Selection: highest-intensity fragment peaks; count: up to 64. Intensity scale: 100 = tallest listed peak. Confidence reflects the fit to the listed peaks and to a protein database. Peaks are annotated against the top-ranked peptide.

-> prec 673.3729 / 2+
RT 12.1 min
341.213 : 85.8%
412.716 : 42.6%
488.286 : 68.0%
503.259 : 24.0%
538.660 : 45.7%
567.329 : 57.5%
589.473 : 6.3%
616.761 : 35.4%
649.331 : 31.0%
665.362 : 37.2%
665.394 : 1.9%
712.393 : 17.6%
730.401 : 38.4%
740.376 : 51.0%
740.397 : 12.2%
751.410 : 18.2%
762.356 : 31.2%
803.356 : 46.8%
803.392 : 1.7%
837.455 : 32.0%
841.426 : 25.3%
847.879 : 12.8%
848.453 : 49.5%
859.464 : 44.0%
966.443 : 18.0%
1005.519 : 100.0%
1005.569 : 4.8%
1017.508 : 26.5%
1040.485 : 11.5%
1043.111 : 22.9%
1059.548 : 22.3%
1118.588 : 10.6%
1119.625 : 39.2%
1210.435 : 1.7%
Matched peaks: 341.213: b(3)+, 488.286: b(4)+, 503.259: y(8)++, 567.329: y(5)+, 730.401: y(6)+, 841.426: y(7)-NH3+, 1005.519: y(8)+, 1118.588: y(9)+
Candidate sequences:
* INIFQYHVVGR: 98%
Elemental formula: C63H96N18O15
Monoisotopic mass: 1344.7303 Da
Mass error: +0.7 ppm
Matched intensity: 38%
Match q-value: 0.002
Protein: 60S ribosomal protein L18a (PBK173_000415800, A0A0Y9ZX11)
Position in protein: 11-21
Organism: Plasmodium berghei
Precursor neutral mass: 1344.731 Da
Residues the ladder does not order: I1-N2, H7-R11

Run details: Protease for the digest: trypsin.